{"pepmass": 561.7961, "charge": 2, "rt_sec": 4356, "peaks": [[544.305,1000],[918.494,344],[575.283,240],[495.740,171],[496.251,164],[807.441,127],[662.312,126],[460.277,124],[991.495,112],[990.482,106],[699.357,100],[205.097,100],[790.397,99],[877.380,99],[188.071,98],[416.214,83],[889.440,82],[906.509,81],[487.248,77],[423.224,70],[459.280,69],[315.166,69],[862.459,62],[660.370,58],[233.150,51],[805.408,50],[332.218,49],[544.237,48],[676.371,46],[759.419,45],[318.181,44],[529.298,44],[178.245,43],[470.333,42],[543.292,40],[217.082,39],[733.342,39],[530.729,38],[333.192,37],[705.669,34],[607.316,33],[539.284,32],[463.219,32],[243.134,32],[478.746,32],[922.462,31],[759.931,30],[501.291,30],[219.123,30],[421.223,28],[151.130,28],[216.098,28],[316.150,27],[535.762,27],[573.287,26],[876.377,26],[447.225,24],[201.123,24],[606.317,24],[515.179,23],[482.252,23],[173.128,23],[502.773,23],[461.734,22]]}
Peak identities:
- 205.10: y1 +W
- 333.19: y2 +K
- 660.37: y5 +VDL
- 807.44: y6 +F
- 906.51: y7 +V
- 217.08: b2 +SE
- 316.15: b3 +V
- 463.22: b4 +F
- 790.40: b7 +VDL
- 918.49: b8 +K
- 543.29: y4-H2O
What it could be: {"SEVFVDLKW": "secure"}
Mods: none
Elemental formula: C54H79N11O15
Mass error: +1.7 ppm
Share of listed intensity explained: 20%
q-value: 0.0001
From protein: 5'-3' exoribonuclease 1 (XRN1, Q8IZH2)
Protein's organism: Homo sapiens
Precursor neutral mass: 1121.578 Da

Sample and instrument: The sample analysed here came from Homo sapiens. Protease: none. The technique used to fragment the peptides was CID.